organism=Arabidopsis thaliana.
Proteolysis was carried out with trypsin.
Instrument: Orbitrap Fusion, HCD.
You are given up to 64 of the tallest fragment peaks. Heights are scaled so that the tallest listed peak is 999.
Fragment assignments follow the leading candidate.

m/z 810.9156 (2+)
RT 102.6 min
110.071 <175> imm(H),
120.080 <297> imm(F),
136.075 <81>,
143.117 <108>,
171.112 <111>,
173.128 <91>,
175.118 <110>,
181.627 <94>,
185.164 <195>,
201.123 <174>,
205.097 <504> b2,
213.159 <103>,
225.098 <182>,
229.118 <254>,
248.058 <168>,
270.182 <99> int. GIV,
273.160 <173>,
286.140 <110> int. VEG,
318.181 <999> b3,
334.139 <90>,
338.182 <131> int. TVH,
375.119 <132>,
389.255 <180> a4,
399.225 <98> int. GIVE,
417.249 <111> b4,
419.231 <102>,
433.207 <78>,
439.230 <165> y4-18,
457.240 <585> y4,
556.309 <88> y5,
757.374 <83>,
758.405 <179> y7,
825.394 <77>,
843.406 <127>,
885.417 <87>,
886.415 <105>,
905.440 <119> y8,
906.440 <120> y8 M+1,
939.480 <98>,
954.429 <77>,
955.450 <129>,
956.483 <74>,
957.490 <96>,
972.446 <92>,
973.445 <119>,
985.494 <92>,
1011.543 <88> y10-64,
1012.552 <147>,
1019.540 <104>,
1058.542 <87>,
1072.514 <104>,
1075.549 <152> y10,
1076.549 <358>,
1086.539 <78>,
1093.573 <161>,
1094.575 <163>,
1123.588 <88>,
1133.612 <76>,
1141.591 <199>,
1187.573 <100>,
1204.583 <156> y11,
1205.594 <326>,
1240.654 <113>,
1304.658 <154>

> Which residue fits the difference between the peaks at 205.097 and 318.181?
gap=113.084; residue=leucine or isoleucine (L/I); residue mass=113.084

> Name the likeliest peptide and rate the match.
FGIVEGLM(ox)TTVHSIT
Match confidence: high

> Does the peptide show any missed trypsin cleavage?
Zero.

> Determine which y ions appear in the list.
y4, y5, y7, y8, y10 and y11.

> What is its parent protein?
Glyceraldehyde-3-phosphate dehydrogenase GAPC2, cytosolic (GAPC2, Q9FX54), residues 172 to 186; number of other genes with the same peptide: 6.

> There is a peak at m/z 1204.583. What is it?
The ion observed at m/z 1204.583 is y11. It represents the last 11 residues (EGLMTTVHSIT), charge 1+.